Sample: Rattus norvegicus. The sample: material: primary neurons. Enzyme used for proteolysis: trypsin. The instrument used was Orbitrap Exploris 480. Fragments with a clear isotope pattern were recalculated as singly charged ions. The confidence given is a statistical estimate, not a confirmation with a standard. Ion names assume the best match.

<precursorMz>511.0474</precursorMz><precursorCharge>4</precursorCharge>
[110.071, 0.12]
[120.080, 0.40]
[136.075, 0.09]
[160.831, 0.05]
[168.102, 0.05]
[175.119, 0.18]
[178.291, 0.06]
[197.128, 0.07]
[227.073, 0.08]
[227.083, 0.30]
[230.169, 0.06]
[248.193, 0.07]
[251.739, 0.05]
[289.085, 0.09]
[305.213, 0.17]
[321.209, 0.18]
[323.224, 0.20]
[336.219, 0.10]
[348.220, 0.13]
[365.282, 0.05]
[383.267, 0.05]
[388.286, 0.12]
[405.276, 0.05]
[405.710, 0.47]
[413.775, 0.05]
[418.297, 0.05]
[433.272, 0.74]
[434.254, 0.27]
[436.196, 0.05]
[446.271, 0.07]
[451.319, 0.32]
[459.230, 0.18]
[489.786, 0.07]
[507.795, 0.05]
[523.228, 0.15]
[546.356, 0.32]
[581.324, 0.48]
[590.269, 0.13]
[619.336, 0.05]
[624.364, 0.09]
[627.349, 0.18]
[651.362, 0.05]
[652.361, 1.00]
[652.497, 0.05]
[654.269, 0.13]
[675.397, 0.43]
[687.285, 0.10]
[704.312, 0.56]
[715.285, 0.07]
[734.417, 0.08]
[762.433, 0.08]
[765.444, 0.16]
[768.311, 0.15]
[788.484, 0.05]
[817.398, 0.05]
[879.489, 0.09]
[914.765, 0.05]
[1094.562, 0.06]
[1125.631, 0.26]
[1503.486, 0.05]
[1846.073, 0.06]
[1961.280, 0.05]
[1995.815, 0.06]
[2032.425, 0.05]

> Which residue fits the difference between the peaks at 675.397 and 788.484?
A difference of 113.087 is observed; it matches leucine or isoleucine (L/I), residue mass 113.084.

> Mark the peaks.
y1 +K(tmtpro)	451.319
y6^2	489.786
y7 +F	1125.631
y8^2 +Q	627.349
b1 +(tmtpro)-Q	433.272
b2 +I	546.356
b3 +E	675.397
b4 +I	788.484
a1	405.276
immonium F	120.080
whole tag	305.213

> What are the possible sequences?
(tmtpro)-QIEIQFAQGDRK(tmtpro)
Estimated confidence: 99%
Other possibilities: none in contention

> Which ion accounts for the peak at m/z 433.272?
The ion b1 accounts for m/z 433.272: the first residue (Q), charge 1+.